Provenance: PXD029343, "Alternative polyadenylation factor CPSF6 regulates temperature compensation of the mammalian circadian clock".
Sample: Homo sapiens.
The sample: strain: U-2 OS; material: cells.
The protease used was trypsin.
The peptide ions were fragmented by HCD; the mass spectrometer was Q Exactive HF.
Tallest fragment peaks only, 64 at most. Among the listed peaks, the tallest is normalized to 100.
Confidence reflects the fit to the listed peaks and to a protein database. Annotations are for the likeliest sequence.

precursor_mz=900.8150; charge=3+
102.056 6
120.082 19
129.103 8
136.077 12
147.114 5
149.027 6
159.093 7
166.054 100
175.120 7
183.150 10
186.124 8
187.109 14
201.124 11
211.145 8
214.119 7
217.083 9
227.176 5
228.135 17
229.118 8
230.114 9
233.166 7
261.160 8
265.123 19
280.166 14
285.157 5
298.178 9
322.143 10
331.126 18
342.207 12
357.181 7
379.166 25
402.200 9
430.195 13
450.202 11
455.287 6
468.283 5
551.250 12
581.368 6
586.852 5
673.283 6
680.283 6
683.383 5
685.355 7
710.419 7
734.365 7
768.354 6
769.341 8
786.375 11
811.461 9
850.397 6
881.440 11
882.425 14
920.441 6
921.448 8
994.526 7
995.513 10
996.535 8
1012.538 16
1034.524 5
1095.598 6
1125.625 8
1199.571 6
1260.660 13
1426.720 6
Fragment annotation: 166.054 y1, 379.166 y4, 265.123 y2, 331.126 b3, 228.135 internal-VQ, 1012.538 b9, 280.166 internal-VTP-H2O, 882.425 b8-NH3, 1260.660 y13, 430.195 b4, 551.250 y6, 786.375 b7, 881.440 b8-H2O, 201.124 y2-CH4SO, 450.202 y5, 322.143 y3, 995.513 b9-NH3, 183.150 internal-PL-CO, 230.114 internal-TAG, 217.083 b2, 402.200 a4, 298.178 internal-VTP, 769.341 b7-NH3, 229.118 internal-DL, 186.124 internal-NV-CO, 211.145 internal-PL, 1125.625 b10, 357.181 internal-QDL, 214.119 internal-NV, 994.526 b9-H2O, 850.397 y9, 680.283 y7, 768.354 b7-H2O, 581.368 internal-PLSLGI, 455.287 internal-DLLL, 673.283 b6, 102.056 imm(E), 285.157 internal-AGGV, 227.176 internal-LL, 468.283 internal-PLSLG
Possible peptides:
1) SENVQDLLLLDVTPLSLGIETAGGVM(+15.99) | 99%
Elemental formula: C117H198N28O42S; Calculated mass: 2699.3939 Da; Neutral mass: 2699.423 Da; Specificity: one end was not made by the enzyme; Residues the ladder does not order: S1-E2, Q5-D6, D11-T13, P14-L17, G18-I19